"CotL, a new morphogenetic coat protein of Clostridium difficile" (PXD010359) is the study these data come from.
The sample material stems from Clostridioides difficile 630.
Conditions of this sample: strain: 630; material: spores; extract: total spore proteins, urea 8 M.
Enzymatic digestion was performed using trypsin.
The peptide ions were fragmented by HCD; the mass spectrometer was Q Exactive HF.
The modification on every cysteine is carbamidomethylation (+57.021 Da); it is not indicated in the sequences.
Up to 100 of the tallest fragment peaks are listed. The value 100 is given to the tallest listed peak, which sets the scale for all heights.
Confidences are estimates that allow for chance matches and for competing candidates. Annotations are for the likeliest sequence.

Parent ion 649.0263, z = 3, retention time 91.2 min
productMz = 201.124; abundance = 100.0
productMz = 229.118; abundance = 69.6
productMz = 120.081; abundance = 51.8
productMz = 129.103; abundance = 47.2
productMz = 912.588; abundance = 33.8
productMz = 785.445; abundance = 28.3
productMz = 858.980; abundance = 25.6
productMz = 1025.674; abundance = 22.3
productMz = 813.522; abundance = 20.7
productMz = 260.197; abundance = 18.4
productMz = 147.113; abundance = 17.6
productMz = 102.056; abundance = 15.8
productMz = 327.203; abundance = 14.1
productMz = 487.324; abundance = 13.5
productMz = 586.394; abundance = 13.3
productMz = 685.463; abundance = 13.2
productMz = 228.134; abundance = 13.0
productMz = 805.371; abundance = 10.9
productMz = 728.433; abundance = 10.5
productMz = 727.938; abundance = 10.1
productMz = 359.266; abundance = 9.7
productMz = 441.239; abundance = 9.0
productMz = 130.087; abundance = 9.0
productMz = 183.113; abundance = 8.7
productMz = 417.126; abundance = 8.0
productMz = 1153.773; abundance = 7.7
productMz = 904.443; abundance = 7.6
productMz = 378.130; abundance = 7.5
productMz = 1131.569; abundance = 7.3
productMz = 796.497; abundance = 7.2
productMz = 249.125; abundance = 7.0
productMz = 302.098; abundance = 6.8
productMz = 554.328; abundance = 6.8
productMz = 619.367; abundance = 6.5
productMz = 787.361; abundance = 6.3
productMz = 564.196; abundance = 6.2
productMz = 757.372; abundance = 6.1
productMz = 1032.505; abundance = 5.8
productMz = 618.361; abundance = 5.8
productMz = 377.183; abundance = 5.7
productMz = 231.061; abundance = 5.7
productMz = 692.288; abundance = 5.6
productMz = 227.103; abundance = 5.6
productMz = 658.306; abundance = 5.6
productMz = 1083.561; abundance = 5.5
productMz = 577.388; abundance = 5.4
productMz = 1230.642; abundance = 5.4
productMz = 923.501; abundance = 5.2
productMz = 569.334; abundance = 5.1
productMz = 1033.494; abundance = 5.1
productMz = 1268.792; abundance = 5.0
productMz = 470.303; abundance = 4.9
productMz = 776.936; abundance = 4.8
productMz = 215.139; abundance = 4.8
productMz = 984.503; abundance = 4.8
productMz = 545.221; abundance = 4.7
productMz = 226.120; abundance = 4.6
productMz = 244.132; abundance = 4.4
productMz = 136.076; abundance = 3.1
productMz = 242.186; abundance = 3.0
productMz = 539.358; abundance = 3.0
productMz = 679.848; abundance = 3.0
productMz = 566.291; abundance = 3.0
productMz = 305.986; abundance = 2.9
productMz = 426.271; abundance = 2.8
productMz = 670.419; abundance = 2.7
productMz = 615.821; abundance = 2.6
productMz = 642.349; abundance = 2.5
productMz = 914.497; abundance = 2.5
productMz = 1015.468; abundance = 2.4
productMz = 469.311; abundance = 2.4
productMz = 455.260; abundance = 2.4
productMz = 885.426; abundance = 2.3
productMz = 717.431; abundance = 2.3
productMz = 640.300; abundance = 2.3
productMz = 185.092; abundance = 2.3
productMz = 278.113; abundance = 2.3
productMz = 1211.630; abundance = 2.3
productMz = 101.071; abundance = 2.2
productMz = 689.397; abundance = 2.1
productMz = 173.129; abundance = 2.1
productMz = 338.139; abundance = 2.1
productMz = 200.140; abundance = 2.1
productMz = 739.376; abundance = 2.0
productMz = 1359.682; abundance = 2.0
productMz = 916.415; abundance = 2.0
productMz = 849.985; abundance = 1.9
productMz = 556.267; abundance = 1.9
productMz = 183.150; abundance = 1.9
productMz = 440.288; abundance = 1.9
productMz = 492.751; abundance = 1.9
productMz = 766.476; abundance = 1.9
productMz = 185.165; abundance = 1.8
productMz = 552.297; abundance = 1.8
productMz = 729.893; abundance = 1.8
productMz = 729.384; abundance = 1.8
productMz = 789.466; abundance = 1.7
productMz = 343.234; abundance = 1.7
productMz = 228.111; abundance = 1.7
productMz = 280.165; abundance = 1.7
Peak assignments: 101.071 = imm(Q); 102.056 = imm(E); 120.081 = imm(F); 129.103 = y1-H2O+; 130.087 = y1-NH3+; 147.113 = y1+; 200.140 = int. VQ-CO; 201.124 = a2+; 228.134 = int. VQ; 229.118 = b2+; 242.186 = y2-H2O+; 244.132 = int. DK; 260.197 = y2+; 302.098 = int. DAD; 327.203 = int. VQV; 343.234 = y6++; 359.266 = y3+; 426.271 = int. VQVV; 440.288 = int. LVQV; 455.260 = int. QVVQ; 469.311 = y4-H2O+; 470.303 = y4-NH3+; 487.324 = y4+; 566.291 = b10++; 577.388 = y10++; 586.394 = y5+; 670.419 = y12++; 679.848 = b12++; 685.463 = y6+; 727.938 = y13++; 728.433 = y13++ isotope; 729.384 = b13++; 796.497 = y7-NH3+; 813.522 = y7+; 912.588 = y8+; 914.497 = y16-NH3++; 1015.468 = b9-NH3+; 1025.674 = y9+; 1032.505 = b9+; 1131.569 = b10+; 1153.773 = y10+; 1268.792 = y11+
Best candidate: VEFNDADKLVQVVQVIK selected as M+1
Reliability: fairly confident, 90%
Modified residues: none | Chemical formula: C88H146N22O27 | Theoretical neutral mass: 1943.0728 Da | Cleavages seen: 14 of 16 | Observed mass: 1944.057 Da (M+1 peak) | Residues whose order the peaks leave open: V1-E2, F3-N4